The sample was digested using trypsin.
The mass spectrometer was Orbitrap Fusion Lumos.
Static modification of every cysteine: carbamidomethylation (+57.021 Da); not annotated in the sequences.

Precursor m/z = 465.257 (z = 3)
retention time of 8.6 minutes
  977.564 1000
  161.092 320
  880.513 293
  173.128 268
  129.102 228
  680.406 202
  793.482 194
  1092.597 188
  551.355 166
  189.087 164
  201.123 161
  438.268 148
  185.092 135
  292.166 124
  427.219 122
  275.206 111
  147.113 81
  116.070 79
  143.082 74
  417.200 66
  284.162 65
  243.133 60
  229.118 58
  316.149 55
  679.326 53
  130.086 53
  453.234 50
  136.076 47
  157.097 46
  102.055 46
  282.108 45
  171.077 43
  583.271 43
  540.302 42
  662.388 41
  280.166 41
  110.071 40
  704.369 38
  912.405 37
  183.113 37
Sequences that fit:
* TSLDPSLEIYKK	99%
Intensity explained: 91%
Cleavages seen: 10 of 11
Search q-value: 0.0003
Residues the ladder does not order: T1-S2
Ions assigned: y1 = 147.113; y2 = 275.206; y3 = 438.268; y4 = 551.355; y5 = 680.406; y6 = 793.482; y7 = 880.513; y8 = 977.564; y9 = 1092.597; b2 = 189.087; b4 = 417.200; y1-H2O = 129.102; y1-NH3 = 130.086; y5-H2O = 662.388; b2-H2O = 171.077; b3-H2O = 284.162; b6-H2O = 583.271; a2 = 161.092; internal PS-CO = 157.097; internal SL-CO = 173.128; internal SL-H2O = 183.113; internal PS = 185.092; internal SL = 201.123; internal LD = 229.118; internal LE = 243.133; internal YK = 292.166; internal SLD = 316.149; internal PSLE = 427.219; internal PSLEI = 540.302; Imm-E = 102.055; Imm-Y = 136.076